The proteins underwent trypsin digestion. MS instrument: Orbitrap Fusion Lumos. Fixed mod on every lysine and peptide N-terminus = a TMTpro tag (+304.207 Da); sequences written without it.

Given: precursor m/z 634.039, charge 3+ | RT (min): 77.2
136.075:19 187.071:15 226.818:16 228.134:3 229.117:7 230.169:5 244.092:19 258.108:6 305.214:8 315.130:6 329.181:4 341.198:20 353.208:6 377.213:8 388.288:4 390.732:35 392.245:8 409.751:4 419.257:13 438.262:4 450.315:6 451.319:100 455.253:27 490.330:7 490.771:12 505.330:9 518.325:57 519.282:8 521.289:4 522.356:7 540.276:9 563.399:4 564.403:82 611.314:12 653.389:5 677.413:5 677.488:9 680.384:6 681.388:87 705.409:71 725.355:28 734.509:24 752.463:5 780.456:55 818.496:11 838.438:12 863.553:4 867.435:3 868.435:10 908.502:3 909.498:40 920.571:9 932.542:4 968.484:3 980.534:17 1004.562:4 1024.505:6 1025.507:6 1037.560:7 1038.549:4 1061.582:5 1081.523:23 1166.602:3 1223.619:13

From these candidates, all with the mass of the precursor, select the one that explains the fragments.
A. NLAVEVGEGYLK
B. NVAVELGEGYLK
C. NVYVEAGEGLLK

Answer: C

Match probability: 0.99
Annotated peaks:
136.075 immonium Y
187.071 internal-GE
229.117 internal-VE
244.092 internal-GEG
258.108 internal-EAG
305.214 intact tag
315.130 internal-AGEG
419.257 b1
451.319 y1
490.330 a2
518.325 b2
564.403 y2
653.389 a3
677.488 y3
681.388 b3
734.509 y4
752.463 a4
780.456 b4
863.553 y5
909.498 b5
920.571 y6
980.534 b6
1037.560 b7
1166.602 b8
1223.619 b9
Looks chimeric with: SLEALGGELNAYTTR (3+), giving y3 377.213, b2 505.330, y4 540.276, y5 611.314, b4 705.409, y6 725.355, b5 818.496, y7 838.438, b7 932.542, y9 1024.505, b8 1061.582, y10 1081.523